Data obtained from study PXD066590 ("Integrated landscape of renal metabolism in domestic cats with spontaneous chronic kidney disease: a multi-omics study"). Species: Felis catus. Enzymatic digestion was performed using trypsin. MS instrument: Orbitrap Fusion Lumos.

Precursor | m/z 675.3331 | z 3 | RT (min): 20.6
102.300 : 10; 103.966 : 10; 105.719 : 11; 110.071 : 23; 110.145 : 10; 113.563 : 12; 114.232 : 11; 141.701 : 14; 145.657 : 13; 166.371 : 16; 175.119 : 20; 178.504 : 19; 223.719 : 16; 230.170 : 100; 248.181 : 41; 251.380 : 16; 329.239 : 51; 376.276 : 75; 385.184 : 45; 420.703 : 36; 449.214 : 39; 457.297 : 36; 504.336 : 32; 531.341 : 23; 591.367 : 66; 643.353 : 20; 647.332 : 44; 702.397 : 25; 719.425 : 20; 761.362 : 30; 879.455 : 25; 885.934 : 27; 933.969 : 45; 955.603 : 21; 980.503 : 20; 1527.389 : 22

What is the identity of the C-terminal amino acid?
Residue: lysine (K).

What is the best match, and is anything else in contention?
(tmt)-HNC(cam)QAGFTC(cam)QNTK(tmt) (confident, 99%)

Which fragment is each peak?
y1 (376.276), y3 (591.367), y4 (719.425), y5 (879.455), y6 (980.503), b4++ (385.184), b5++ (420.703), b6++ (449.214), y4-NH3 (702.397), immonium H (110.071), whole tag (230.170)